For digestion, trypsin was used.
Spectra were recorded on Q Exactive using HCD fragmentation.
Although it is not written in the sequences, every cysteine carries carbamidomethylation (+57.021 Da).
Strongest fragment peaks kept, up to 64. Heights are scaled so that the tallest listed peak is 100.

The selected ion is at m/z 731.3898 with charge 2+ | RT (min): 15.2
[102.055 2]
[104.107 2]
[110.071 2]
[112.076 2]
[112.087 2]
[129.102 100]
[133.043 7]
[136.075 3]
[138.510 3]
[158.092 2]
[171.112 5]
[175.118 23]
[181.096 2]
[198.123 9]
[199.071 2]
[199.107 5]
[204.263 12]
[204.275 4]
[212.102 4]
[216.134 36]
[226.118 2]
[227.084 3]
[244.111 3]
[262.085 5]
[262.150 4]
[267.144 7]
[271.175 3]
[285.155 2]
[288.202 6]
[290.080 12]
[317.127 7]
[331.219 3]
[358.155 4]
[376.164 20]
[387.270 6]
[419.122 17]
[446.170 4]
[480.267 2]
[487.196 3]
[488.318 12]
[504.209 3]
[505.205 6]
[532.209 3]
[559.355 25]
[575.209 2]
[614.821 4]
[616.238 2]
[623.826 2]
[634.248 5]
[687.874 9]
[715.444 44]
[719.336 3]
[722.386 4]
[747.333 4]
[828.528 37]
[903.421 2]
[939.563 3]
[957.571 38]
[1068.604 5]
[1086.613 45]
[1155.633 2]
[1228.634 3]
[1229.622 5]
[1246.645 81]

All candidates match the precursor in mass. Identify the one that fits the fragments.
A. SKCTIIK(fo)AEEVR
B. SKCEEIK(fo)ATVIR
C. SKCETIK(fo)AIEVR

The answer is SKCEEIK(fo)ATVIR, option B. Per candidate, the matched b and y ions number 7 for A, 18 for B and 10 for C.

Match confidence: high
Peak annotations:
  1246.645 y(10)+
  1086.613 y(9)+
  715.444 y(6)+
  957.571 y(8)+
  828.528 y(7)+
  216.134 b(2)+
  559.355 y(5)+
  175.118 y(1)+
  376.164 b(3)+
  419.122 internal CEE
  488.318 y(4)+
  290.080 internal CE
  198.123 b(2)-H2O+
  687.874 y(11)++
  133.043 imm(C(cam))
  288.202 y(2)+
  505.205 b(4)+
  387.270 y(3)+
  199.107 b(2)-NH3+
  634.248 b(5)+
  262.085 internal CE-CO
  1229.622 y(10)-NH3+
  1068.604 y(9)-H2O+
  358.155 b(3)-H2O+
  747.333 b(6)+
  722.386 prec-H2O++
  614.821 y(10)-H2O++
  1228.634 y(10)-H2O+
  271.175 y(2)-NH3+
  939.563 y(8)-H2O+
  532.209 internal CEEI
  487.196 b(4)-H2O+
  719.336 a(6)+
  616.238 b(5)-H2O+
  623.826 y(10)++
  158.092 y(1)-NH3+
  112.087 imm(R-NH3)
  903.421 b(7)+
  102.055 imm(E)